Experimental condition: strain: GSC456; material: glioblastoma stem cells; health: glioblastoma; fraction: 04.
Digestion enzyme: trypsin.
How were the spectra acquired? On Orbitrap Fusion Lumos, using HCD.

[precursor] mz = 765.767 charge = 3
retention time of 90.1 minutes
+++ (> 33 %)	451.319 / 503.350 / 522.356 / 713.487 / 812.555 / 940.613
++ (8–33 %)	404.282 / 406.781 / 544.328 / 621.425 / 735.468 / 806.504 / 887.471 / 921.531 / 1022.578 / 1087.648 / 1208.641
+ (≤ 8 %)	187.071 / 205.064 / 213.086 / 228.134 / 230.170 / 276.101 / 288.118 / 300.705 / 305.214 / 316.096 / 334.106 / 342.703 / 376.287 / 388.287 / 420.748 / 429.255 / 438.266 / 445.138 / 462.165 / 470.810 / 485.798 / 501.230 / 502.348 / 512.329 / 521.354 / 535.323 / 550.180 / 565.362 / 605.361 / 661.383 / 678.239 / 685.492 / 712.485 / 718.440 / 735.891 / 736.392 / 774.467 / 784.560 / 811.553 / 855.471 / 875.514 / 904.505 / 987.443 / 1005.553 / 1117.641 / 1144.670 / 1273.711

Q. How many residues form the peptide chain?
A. Residue count: 16.

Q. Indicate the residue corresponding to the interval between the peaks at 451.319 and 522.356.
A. With a residue mass of 71.037, alanine (A) matches the gap of 71.037.

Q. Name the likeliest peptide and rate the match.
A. [TMTpro]-VVPLVQM[Oxidation]GETDANVAK[TMTpro] (confidence 99%)

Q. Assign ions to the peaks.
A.
187.071	internal GE
205.064	internal M[Oxidation]G
228.134	internal VQ
276.101	internal QM[Oxidation]
288.118	internal GET
305.214	tag ion
316.096	internal M[Oxidation]GE-H2O
334.106	internal M[Oxidation]GE
376.287	a1
404.282	b1
451.319	y1
462.165	internal QM[Oxidation]GE
503.350	b2
522.356	y2
621.425	y3
685.492	a4
713.487	b4
718.440	y4-NH3
735.468	y4
784.560	a5
806.504	y5
812.555	b5
904.505	y6-NH3
921.531	y6
940.613	b6
1005.553	y7-NH3
1022.578	y7
1087.648	b7
1144.670	b8
1208.641	y9
1273.711	b9

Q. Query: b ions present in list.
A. b1, b2, b4, b5, b6, b7, b8 and b9.